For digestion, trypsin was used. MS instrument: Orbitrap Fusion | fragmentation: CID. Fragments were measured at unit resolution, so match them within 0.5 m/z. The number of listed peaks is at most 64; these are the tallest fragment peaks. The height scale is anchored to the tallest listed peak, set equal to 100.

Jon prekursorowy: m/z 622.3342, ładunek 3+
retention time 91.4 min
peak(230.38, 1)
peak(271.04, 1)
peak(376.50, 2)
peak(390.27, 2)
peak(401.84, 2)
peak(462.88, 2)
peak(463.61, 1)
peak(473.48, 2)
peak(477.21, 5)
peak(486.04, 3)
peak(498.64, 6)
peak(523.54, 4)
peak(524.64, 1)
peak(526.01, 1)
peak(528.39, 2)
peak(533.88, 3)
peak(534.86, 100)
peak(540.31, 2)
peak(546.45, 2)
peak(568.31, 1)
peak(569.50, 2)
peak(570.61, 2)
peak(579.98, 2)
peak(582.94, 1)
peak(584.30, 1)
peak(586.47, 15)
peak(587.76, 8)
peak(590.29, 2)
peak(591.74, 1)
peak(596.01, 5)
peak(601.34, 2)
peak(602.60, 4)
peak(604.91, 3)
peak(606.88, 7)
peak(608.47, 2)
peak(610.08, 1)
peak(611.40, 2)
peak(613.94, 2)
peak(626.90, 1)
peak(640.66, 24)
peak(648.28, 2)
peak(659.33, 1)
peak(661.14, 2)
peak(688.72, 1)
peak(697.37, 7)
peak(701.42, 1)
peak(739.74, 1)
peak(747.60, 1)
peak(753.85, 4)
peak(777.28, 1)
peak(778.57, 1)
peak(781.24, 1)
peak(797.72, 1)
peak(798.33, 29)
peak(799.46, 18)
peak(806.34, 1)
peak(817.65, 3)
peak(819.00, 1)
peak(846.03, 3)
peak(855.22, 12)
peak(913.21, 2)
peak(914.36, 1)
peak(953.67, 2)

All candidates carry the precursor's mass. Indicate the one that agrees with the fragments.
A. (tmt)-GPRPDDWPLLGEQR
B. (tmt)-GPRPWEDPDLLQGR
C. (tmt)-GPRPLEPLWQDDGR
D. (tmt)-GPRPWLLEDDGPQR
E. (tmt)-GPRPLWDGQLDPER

B. Ion matches (b and y): 6 for A, 14 for B, 5 for C, 4 for D and 5 for E.

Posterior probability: 0.99
Ions assigned:
m/z 798.33: y7
m/z 640.66: b9^2
m/z 799.46: y7 isotope
m/z 586.47: y5
m/z 817.65: b12^2
m/z 846.03: b13^2
m/z 913.21: y8
m/z 914.36: y8 isotope